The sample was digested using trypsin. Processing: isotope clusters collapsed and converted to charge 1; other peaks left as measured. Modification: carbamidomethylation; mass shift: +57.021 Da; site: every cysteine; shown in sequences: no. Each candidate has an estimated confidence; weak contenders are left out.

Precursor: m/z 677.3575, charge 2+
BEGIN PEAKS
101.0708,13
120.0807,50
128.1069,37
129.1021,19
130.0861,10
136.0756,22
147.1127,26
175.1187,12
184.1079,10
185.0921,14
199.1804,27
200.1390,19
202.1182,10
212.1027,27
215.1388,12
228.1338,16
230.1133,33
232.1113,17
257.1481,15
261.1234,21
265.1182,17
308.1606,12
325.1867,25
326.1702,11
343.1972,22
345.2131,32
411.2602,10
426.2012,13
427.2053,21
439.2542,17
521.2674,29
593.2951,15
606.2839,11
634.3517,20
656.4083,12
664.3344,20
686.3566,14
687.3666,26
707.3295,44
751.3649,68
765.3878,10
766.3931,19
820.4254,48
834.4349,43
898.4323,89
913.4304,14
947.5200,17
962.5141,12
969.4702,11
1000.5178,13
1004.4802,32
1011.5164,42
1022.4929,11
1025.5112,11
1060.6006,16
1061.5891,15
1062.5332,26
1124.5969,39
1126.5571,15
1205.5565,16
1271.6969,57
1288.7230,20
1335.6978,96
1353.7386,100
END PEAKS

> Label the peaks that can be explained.
101.0708 = a1, 120.0807 = imm(F), 129.1021 = y1-H2O, 130.0861 = y1-NH3, 147.1127 = y1, 202.1182 = a2, 212.1027 = b2-H2O, 230.1133 = b2, 325.1867 = b3-H2O, 326.1702 = b3-NH3, 343.1972 = b3, 345.2131 = y3, 439.2542 = b4-NH3, 593.2951 = y5, 664.3344 = y6, 687.3666 = y7-CH4SO, 751.3649 = y7, 834.4349 = y8-CH4SO, 898.4323 = y8, 947.5200 = y9-CH4SO, 1011.5164 = y9, 1060.6006 = y10-CH4SO, 1124.5969 = y10

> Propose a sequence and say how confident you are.
QTLLFSATM(+15.99)PTK - almost certain

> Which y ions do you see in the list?
y1, y3, y5, y6, y7, y8, y9 and y10.

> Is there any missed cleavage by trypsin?
Missed sites: 0.

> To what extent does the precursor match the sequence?
The deviation from the calculated m/z of 677.3578 is -0.4 ppm.

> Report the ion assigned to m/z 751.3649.
Ion y7 is the peak at m/z 751.3649: the last 7 residues (SATMPTK), charge 1+.